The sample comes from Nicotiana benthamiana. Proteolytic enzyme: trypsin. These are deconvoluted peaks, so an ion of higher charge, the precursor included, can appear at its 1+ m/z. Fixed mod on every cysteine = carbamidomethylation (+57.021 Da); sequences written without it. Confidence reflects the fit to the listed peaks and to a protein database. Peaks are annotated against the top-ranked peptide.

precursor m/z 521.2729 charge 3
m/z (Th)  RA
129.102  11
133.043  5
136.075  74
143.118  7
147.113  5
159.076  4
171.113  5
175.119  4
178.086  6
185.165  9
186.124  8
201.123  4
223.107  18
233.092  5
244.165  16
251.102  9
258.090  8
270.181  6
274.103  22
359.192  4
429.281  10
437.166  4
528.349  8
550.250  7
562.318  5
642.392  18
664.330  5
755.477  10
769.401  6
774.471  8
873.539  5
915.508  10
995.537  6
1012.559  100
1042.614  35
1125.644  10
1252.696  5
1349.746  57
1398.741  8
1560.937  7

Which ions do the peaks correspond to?
y9 = 1012.56 | imm Y = 136.08 | int(SAD) = 274.10 | a2 = 223.11 | y6 = 642.39 | y2 = 244.17 | y1-H2O = 129.10 | y8 = 915.51 | y10 = 1125.64 | y4 = 429.28 | y7 = 755.48 | b2 = 251.10 | y13 = 1398.74 | y5 = 528.35 | int(GK) = 186.12 | int(PC) = 258.09 | b5 = 550.25 | y9-NH3 = 995.54 | b2-H2O = 233.09 | imm C(cam) = 133.04 | y1 = 147.11 | b4 = 437.17 | int(SA) = 159.08

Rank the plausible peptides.
YSADLPCINVGKPK, 0.99